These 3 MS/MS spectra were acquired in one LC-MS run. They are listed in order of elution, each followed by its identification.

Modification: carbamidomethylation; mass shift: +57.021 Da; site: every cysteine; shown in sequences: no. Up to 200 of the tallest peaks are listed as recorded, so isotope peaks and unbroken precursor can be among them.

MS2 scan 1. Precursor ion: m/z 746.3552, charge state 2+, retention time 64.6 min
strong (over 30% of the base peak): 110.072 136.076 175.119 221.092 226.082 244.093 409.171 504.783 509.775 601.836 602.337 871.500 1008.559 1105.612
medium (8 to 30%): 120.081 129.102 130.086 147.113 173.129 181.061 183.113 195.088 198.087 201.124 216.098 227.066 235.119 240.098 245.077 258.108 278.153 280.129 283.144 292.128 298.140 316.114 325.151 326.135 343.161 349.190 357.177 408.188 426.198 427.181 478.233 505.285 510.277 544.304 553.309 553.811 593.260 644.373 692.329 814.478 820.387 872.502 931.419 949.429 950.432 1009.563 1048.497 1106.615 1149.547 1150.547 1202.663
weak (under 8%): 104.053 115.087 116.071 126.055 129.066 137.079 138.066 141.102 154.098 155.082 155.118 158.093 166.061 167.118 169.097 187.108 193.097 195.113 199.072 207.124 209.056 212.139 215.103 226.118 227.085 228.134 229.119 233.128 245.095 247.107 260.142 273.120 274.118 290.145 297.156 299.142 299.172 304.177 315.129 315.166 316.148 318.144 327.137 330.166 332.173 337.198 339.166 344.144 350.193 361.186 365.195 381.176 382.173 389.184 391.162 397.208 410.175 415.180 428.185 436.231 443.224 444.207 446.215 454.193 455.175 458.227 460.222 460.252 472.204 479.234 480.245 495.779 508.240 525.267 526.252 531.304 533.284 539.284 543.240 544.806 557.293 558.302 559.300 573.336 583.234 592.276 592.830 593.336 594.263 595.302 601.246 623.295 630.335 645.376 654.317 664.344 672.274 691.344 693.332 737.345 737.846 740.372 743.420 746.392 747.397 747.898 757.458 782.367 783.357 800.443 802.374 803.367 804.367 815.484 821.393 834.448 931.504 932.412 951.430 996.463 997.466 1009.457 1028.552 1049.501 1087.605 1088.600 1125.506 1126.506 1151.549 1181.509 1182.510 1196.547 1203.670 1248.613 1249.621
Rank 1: QDVTVEQVN[Deamidated]EAMK
Assignment confidence: confident
Calculated monoisotopic mass: 1490.6923 Da
Neutral mass: 1490.696 Da
Residues the ladder does not order: Q1-D2
Peaks accounted for:
| m/z | ion |
|---|---|
| 104.053 | immonium M |
| 129.102 | y1-H2O |
| 130.086 | y1-NH3 |
| 147.113 | y1 |
| 216.098 | a2 |
| 226.082 | b2-H2O |
| 227.066 | b2-NH3 |
| 227.085 | b2-H2O 13C |
| 244.093 | b2 |
| 245.095 | b2 13C |
| 260.142 | y2-H2O |
| 278.153 | y2 |
| 298.140 | DVT-H2O internal |
| 299.142 | DVT-H2O internal 13C |
| 315.166 | a3 |
| 316.114 | N[Deamidated]EA internal |
| 316.148 | DVT internal |
| 325.151 | b3-H2O |
| 326.135 | b3-NH3 |
| 327.137 | b3-NH3 13C |
| 330.166 | TVE internal |
| 339.166 | VEQ-H2O internal |
| 343.161 | b3 |
| 344.144 | VN[Deamidated]E internal |
| 349.190 | y3 |
| 350.193 | y3 13C |
| 357.177 | VEQ internal |
| 415.180 | VN[Deamidated]EA internal |
| 426.198 | b4-H2O |
| 427.181 | b4-NH3 |
| 428.185 | b4-NH3 13C |
| 444.207 | b4 |
| 458.227 | TVEQ internal |
| 460.222 | y4-H2O |
| 472.204 | EQVN[Deamidated] internal |
| 478.233 | y4 |
| 479.234 | y4 13C |
| 525.267 | b5-H2O |
| 526.252 | b5-NH3 |
| 593.260 | y5 |
| 594.263 | y5 13C |
| 692.329 | y6 |
| 693.332 | y6 13C |
| 737.345 | precursor-H2O++ |
| 737.846 | precursor-H2O++ 13C |
| 782.367 | b7-H2O |
| 783.357 | b7-NH3 |
| 802.374 | y7-H2O |
| 803.367 | y7-NH3 |
| 804.367 | y7-NH3 13C |
| 820.387 | y7 |
| 821.393 | y7 13C |
| 931.419 | y8-H2O |
| 949.429 | y8 |
| 950.432 | y8 13C |
| 951.430 | y8 13C2 |
| 996.463 | b9-H2O |
| 997.466 | b9-H2O 13C |
| 1048.497 | y9 |
| 1049.501 | y9 13C |
| 1125.506 | b10-H2O |
| 1126.506 | b10-H2O 13C |
| 1149.547 | y10 |
| 1150.547 | y10 13C |
| 1151.549 | y10 13C2 |
| 1196.547 | b11-H2O |
| 1248.613 | y11 |
| 1249.621 | y11 13C |

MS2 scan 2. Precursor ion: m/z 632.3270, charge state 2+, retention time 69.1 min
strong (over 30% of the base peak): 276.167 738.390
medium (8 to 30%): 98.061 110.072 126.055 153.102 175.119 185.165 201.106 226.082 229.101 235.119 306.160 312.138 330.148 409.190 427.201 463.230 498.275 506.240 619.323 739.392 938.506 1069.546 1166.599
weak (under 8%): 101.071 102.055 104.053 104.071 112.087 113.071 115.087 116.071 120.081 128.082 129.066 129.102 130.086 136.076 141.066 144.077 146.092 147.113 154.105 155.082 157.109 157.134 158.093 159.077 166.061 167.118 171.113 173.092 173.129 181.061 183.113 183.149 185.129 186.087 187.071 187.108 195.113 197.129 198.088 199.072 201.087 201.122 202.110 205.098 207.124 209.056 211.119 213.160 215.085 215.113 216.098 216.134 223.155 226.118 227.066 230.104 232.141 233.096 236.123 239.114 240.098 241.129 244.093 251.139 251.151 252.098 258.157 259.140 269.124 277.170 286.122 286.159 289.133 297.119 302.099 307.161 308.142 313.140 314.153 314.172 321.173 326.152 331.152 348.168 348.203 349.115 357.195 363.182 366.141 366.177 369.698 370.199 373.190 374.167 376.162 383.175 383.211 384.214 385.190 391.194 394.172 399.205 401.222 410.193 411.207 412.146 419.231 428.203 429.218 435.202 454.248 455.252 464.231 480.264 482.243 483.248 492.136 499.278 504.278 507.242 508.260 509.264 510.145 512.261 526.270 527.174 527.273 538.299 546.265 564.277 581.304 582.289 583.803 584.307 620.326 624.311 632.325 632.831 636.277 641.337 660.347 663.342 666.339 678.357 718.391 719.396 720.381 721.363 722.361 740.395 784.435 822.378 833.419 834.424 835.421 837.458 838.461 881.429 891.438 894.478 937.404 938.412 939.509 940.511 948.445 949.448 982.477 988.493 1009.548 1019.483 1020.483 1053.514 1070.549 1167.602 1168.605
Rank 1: PPMTVPHLDTR
Assignment confidence: confident
Calculated monoisotopic mass: 1262.6441 Da
From protein: Probable malate:quinone oxidoreductase 2 (mqo2, P65424)
Neutral mass: 1262.639 Da
Termini: one end was not made by the enzyme
Residues the ladder does not order: none
Peaks accounted for:
| m/z | ion |
|---|---|
| 104.053 | immonium M |
| 110.072 | immonium H |
| 112.087 | immonium R-NH3 |
| 157.109 | y1-H2O |
| 158.093 | y1-NH3 |
| 167.118 | a2 |
| 173.129 | TV-CO internal |
| 175.119 | y1 |
| 183.113 | TV-H2O internal |
| 195.113 | b2 |
| 197.129 | VP internal |
| 201.106 | PM-CO internal |
| 201.122 | TV internal |
| 202.110 | PM-CO internal 13C |
| 207.124 | PH-CO internal |
| 215.085 | MT-H2O internal |
| 223.155 | HL-CO internal |
| 229.101 | PM internal |
| 230.104 | PM internal 13C |
| 233.096 | MT internal |
| 235.119 | PH internal |
| 236.123 | PH internal 13C |
| 251.151 | HL internal |
| 258.157 | y2-H2O |
| 259.140 | y2-NH3 |
| 276.167 | y2 |
| 277.170 | y2 13C |
| 308.142 | b3-H2O |
| 312.138 | PMT-H2O internal |
| 313.140 | PMT-H2O internal 13C |
| 321.173 | y5++ |
| 326.152 | b3 |
| 330.148 | PMT internal |
| 331.152 | PMT internal 13C |
| 348.203 | PHL internal |
| 366.177 | HLD internal |
| 369.698 | y6++ |
| 370.199 | y6++ 13C |
| 374.167 | y3-NH3 |
| 391.194 | y3 |
| 399.205 | a4 |
| 409.190 | b4-H2O |
| 410.193 | b4-H2O 13C |
| 419.231 | y7++ |
| 427.201 | b4 |
| 428.203 | b4 13C |
| 429.218 | PMTV internal |
| 463.230 | PHLD internal |
| 464.231 | PHLD internal 13C |
| 498.275 | a5 |
| 499.278 | a5 13C |
| 504.278 | y4 |
| 508.260 | b5-H2O |
| 509.264 | b5-H2O 13C |
| 526.270 | b5 |
| 527.273 | b5 13C |
| 564.277 | PHLDT internal |
| 583.803 | y10++ |
| 584.307 | y10++ 13C |
| 624.311 | y5-NH3 |
| 632.325 | precursor++ |
| 632.831 | precursor++ 13C |
| 641.337 | y5 |
| 720.381 | y6-H2O |
| 721.363 | y6-NH3 |
| 722.361 | y6-NH3 13C |
| 738.390 | y6 |
| 739.392 | y6 13C |
| 740.395 | y6 13C2 |
| 837.458 | y7 |
| 838.461 | y7 13C |
| 938.506 | y8 |
| 939.509 | y8 13C |
| 940.511 | y8 13C2 |
| 988.493 | b9 |
| 1069.546 | y9 |
| 1070.549 | y9 13C |
| 1166.599 | y10 |
| 1167.602 | y10 13C |
| 1168.605 | y10 13C2 |

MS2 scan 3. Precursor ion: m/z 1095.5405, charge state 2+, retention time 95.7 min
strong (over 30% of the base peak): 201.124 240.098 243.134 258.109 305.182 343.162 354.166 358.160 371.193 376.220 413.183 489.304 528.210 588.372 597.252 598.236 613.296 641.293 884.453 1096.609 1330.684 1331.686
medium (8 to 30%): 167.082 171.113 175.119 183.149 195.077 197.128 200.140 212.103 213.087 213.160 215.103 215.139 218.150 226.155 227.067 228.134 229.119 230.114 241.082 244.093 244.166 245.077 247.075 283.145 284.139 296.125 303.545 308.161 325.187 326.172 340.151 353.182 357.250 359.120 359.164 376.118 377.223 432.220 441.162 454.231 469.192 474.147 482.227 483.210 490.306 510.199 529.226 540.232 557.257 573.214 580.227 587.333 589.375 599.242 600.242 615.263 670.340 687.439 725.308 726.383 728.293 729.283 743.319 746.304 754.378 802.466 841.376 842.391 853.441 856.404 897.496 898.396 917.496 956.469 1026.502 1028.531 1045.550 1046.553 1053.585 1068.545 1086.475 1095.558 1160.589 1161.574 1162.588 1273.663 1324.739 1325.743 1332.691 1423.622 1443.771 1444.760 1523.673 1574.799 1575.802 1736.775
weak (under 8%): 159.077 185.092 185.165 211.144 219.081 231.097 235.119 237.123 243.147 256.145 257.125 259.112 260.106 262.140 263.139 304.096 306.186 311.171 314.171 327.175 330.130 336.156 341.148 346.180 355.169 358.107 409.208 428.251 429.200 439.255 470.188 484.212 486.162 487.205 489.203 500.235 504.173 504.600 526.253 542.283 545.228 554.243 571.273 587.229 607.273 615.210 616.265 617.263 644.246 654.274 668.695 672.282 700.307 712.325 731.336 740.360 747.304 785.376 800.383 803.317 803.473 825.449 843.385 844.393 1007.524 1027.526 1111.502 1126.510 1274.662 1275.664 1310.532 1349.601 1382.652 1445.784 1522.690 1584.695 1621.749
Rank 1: QEIEDMIGLDQDDVVLASAK selected as M+1
Assignment confidence: confident
Calculated monoisotopic mass: 2188.0569 Da
From protein: Elongation factor 4 (lepA, P65271)
Neutral mass: 2189.066 Da (M+1 peak)
Residues the ladder does not order: Q1-E2, A19-K20
Peaks accounted for:
| m/z | ion |
|---|---|
| 159.077 | AS internal |
| 171.113 | IG internal |
| 185.165 | VL-CO internal |
| 200.140 | y2-H2O |
| 201.124 | y2-NH3 |
| 213.160 | VL internal |
| 215.103 | DV internal |
| 215.139 | EI-CO internal |
| 218.150 | y2 |
| 219.081 | DM-CO internal |
| 227.067 | ED-H2O internal |
| 229.119 | LD internal |
| 230.114 | a2 |
| 240.098 | b2-H2O |
| 241.082 | b2-NH3 |
| 243.134 | EI internal |
| 244.093 | DQ internal |
| 245.077 | ED internal |
| 247.075 | DM internal |
| 258.109 | b2 |
| 259.112 | b2 13C |
| 305.182 | y3 |
| 306.186 | y3 13C |
| 314.171 | DVV internal |
| 330.130 | DDV internal |
| 340.151 | IED-H2O internal |
| 353.182 | b3-H2O |
| 354.166 | b3-NH3 |
| 355.169 | b3-NH3 13C |
| 358.107 | EDM-H2O internal |
| 358.160 | IED internal |
| 359.120 | DQD internal |
| 359.164 | IED internal 13C |
| 371.193 | b3 |
| 376.118 | EDM internal |
| 376.220 | y4 |
| 377.223 | y4 13C |
| 429.200 | DDVV internal |
| 474.147 | DQDD internal |
| 482.227 | b4-H2O |
| 483.210 | b4-NH3 |
| 484.212 | b4-NH3 13C |
| 487.205 | EIED internal |
| 489.203 | IEDM internal |
| 489.304 | y5 |
| 490.306 | y5 13C |
| 500.235 | b4 |
| 588.372 | y6 |
| 589.375 | y6 13C |
| 597.252 | b5-H2O |
| 598.236 | b5-NH3 |
| 599.242 | b5-NH3 13C |
| 615.263 | b5 |
| 616.265 | b5 13C |
| 687.439 | y7 |
| 728.293 | b6-H2O |
| 729.283 | b6-NH3 |
| 746.304 | b6 |
| 747.304 | b6 13C |
| 802.466 | y8 |
| 803.473 | y8 13C |
| 841.376 | b7-H2O |
| 898.396 | b8-H2O |
| 917.496 | y9 |
| 1028.531 | y10-NH3 |
| 1045.550 | y10 |
| 1046.553 | y10 13C |
| 1126.510 | b10-H2O |
| 1160.589 | y11 |
| 1273.663 | y12 |
| 1274.662 | y12 13C |
| 1275.664 | y12 13C2 |
| 1330.684 | y13 |
| 1331.686 | y13 13C |
| 1332.691 | y13 13C2 |
| 1443.771 | y14 |
| 1574.799 | y15 |
| 1575.802 | y15 13C |

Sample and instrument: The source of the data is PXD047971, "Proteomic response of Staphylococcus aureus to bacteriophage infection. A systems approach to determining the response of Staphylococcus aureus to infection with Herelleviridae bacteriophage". Source species: Staphylococcus aureus. The study asks how a phage-resistant clinical Staphylococcus aureus strain of sequence type 239 responds to infection with a Herelleviridae phage. Exponential cultures were either infected with phage vB_SauM-515A1 at MOI 10 or left uninfected for 30 min, in three biological replicates, and analysed by proteomics alongside transcriptomics. Recorded for this sample: strain: SA191REV (sequence type 239); material: cells; medium: LB. Proteolysis was carried out with trypsin. Run on Q Exactive HF.